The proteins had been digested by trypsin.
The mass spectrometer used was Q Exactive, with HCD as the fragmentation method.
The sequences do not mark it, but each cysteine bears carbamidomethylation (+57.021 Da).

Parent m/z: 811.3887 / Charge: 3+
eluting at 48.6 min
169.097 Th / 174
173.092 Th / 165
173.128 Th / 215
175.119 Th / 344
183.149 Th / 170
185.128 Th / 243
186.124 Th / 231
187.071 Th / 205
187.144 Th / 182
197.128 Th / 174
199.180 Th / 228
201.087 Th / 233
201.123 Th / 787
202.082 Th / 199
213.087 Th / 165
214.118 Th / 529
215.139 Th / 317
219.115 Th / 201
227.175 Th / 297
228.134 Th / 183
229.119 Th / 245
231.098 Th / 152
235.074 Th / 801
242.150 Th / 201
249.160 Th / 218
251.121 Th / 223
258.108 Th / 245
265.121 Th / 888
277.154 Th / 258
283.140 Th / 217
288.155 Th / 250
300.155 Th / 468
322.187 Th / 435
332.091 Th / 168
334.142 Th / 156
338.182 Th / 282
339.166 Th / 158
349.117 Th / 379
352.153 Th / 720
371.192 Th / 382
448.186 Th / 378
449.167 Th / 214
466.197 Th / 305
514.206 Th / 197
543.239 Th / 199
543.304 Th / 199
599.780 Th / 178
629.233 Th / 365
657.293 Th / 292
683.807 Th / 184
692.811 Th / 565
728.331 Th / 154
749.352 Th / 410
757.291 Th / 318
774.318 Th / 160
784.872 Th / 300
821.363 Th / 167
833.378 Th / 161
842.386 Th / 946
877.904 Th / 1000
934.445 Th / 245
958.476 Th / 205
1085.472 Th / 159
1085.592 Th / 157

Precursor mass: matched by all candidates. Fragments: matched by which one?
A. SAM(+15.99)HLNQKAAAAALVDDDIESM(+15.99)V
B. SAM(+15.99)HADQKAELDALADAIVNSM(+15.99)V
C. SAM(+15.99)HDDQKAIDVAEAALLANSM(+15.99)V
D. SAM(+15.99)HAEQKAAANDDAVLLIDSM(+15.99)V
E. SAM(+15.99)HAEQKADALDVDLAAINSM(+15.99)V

The answer is B, SAM(+15.99)HADQKAELDALADAIVNSM(+15.99)V.

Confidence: confident, 99%
Fragment matches: 877.90 [b(17)^2]; 842.39 [b(16)^2]; 265.12 [y(2)]; 235.07 [int. SM(+15.99)]; 201.12 [y(2)-CH4SO]; 352.15 [y(3)]; 692.81 [b(13)^2]; 214.12 [int. VN]; 300.16 [int. LDA]; 749.35 [b(14)^2]; 371.19 [int. DALA]; 349.12 [int. NSM(+15.99)]; 448.19 [y(4)-H2O]; 629.23 [b(6)]; 757.29 [b(7)]; 466.20 [y(4)]; 784.87 [b(15)^2]; 657.29 [b(12)^2]; 288.16 [y(3)-CH4SO]; 229.12 [int. LD]; 934.45 [b(18)^2]; 258.11 [int. ADA]; 185.13 [int. AL]; 201.09 [int. AE]; 186.12 [int. VN-CO]; 449.17 [y(4)-NH3]; 187.07 [int. AD]; 202.08 [int. NS]; 543.24 [b(10)^2]; 514.21 [b(5)]; 683.81 [b(13)-H2O^2]; 599.78 [b(11)^2]; 213.09 [b(4)-H2O^2]; 173.09 [int. AE-CO]; 833.38 [b(16)-H2O^2]; 1085.47 [b(10)]; 334.14 [y(3)-H2O]